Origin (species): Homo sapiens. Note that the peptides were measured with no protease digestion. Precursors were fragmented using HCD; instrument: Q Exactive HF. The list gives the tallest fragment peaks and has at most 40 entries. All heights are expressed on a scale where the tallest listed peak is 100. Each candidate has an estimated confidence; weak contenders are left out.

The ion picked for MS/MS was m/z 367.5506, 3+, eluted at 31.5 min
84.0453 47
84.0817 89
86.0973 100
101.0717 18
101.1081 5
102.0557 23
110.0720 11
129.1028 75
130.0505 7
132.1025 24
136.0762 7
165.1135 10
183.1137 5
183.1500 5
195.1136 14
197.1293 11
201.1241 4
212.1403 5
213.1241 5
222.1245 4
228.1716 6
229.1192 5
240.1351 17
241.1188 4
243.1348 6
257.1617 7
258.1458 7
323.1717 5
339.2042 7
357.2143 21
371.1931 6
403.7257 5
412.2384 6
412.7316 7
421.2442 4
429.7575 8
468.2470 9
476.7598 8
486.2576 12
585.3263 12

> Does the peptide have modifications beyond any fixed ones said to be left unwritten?
Nope.

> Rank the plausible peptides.
KEVEVKQQL
Confidence in the match: confident
Could also be: nothing close

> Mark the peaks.
132.1025 -> y1 +L; 258.1458 -> b2 +KE; 357.2143 -> b3 +V; 486.2576 -> b4 +E; 585.3263 -> b5 +V; 421.2442 -> b7 2+ +KQ; 243.1348 -> y2-NH3; 371.1931 -> y3-NH3; 240.1351 -> b2-H2O; 241.1188 -> b2-NH3; 339.2042 -> b3-H2O; 468.2470 -> b4-H2O; 412.2384 -> b7-H2O 2+; 412.7316 -> b7-NH3 2+; 476.7598 -> b8-NH3 2+; 101.1081 -> a1; 201.1241 -> internal EV-CO; 228.1716 -> internal VK; 229.1192 -> internal EV; 257.1617 -> internal KQ; 84.0453 -> Imm-E-H2O; 84.0817 -> Imm-K-NH3; 86.0973 -> Imm-L/I; 101.0717 -> Imm-Q; 102.0557 -> Imm-E

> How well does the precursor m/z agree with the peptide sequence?
From the calculated m/z, 367.5485, an error of +5.7 ppm follows.

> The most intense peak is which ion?
m/z 86.0973, ion Imm-L/I, the immonium ion of leucine or isoleucine.

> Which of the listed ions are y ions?
y1.